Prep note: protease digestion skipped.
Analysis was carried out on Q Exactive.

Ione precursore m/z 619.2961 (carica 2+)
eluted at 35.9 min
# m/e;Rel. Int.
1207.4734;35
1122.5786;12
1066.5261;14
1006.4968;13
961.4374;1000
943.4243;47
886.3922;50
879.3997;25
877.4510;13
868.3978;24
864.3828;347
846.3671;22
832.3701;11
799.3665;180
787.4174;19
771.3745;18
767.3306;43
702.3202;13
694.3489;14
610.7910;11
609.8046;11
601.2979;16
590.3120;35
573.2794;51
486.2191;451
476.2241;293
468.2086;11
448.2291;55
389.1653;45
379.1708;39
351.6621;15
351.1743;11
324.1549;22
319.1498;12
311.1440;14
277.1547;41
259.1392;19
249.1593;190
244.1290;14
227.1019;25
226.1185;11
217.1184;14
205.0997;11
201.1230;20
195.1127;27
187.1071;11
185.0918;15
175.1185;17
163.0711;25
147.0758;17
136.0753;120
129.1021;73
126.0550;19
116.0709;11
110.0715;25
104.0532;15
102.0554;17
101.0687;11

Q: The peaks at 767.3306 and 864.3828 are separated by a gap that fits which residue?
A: The gap amounts to 97.0522; the matching residue is proline (P) at residue mass 97.0528.

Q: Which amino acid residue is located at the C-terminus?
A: Glycine [G].

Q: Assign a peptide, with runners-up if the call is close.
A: YIPPSGHPPESG, probability 0.99

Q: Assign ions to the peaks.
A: 961.4374 = y10 | 486.2191 = y5 | 864.3828 = y9 | 476.2241 = int(PPSGH) | 249.1593 = a2 | 136.0753 = immonium Y | 573.2794 = int(PPSGHP) | 943.4243 = y10-H2O | 389.1653 = y4 | 767.3306 = y8 | 277.1547 = b2 | 379.1708 = int(PSGH) | 195.1127 = int(PP) | 227.1019 = int(PE) | 110.0715 = immonium H | 163.0711 = y2 | 324.1549 = int(PPE) | 846.3671 = y9-H2O | 102.0554 = immonium E | 185.0918 = int(PS) | 468.2086 = y5-H2O

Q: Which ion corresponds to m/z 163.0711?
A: Peak m/z 163.0711 -> y2: the last 2 residues (SG), charge 1+.